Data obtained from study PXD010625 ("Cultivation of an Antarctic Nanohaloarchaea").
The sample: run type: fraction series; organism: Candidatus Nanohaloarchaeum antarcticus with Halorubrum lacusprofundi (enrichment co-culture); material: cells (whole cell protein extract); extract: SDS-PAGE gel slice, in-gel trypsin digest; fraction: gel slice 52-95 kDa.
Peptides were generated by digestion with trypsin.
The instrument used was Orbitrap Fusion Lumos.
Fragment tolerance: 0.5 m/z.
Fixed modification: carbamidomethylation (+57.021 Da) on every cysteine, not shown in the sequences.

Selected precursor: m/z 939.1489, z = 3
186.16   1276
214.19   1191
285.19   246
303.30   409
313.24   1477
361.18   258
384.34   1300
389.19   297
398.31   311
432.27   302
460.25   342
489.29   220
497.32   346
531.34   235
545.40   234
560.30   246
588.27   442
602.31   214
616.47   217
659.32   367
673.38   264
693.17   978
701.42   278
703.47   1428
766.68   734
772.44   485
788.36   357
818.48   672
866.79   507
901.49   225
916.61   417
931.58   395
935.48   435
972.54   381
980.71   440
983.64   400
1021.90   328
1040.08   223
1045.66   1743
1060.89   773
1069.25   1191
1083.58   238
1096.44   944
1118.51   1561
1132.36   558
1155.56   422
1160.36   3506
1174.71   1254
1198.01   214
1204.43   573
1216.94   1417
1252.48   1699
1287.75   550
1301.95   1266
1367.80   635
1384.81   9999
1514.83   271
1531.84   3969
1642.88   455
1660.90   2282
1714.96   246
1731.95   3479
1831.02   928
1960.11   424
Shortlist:
1. NVVALGAACEVAEFPIENLDSALEKR (near certain, 99%)
Modifications: only the fixed ones
Chemical formula: C122H199N33O41S
Calculated mass: 2814.4222 Da
Matched intensity: 80%
Cleavages seen: 21 of 25
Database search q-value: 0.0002
Measured neutral mass: 2814.425 Da
Residues the ladder does not order: N1-V2, G6-A7, A8-C9, K25-R26
Fragment assignments: {"186.16": "a2", "214.19": "b2", "303.30": "y2", "313.24": "b3", "384.34": "b4", "432.27": "y3", "497.32": "b5", "545.40": "y4", "616.47": "y5", "693.17": "y12^2+", "703.47": "y6", "766.68": "y13^2+", "818.48": "y7", "866.79": "y15^2+", "931.58": "y8", "980.71": "y17^2+", "1045.66": "y9", "1096.44": "y19^2+", "1155.56": "b12", "1160.36": "y21^2+", "1174.71": "y10", "1216.94": "y22^2+", "1252.48": "y23^2+", "1287.75": "y11", "1301.95": "y24^2+", "1367.80": "y12-17", "1384.81": "y12", "1514.83": "y13-17", "1531.84": "y13", "1642.88": "y14-18", "1660.90": "y14", "1714.96": "y15-17", "1731.95": "y15", "1831.02": "y16", "1960.11": "y17"}